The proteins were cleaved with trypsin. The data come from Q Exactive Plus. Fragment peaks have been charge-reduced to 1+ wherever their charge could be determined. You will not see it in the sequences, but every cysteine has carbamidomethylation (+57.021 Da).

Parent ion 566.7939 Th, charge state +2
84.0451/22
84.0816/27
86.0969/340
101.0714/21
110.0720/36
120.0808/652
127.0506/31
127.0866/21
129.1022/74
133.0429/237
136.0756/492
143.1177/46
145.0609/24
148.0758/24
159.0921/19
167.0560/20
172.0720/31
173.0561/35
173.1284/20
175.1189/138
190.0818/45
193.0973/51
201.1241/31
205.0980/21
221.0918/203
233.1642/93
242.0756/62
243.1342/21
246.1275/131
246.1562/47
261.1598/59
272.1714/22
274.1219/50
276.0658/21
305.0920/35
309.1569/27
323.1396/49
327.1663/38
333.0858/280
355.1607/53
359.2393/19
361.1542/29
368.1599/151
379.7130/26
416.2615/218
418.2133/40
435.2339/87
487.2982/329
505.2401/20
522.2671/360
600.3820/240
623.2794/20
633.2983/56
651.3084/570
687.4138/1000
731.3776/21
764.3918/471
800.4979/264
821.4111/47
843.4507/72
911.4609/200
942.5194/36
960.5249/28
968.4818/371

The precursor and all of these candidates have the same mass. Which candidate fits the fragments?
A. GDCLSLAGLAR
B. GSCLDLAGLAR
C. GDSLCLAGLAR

(A)
Matching b and y ions: 11 for A, 8 for B and 8 for C.

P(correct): 99%
Annotation: {"687.41": "y7", "86.10": "imm(L/I)", "487.30": "y5", "333.09": "b3", "800.50": "y8", "600.38": "y6", "133.04": "imm(C(cam))", "416.26": "y4", "175.12": "y1", "246.16": "y2", "942.52": "y9-H2O", "305.09": "a3", "173.06": "b2", "361.15": "CLS internal", "960.52": "y9", "145.06": "a2", "359.24": "y3"}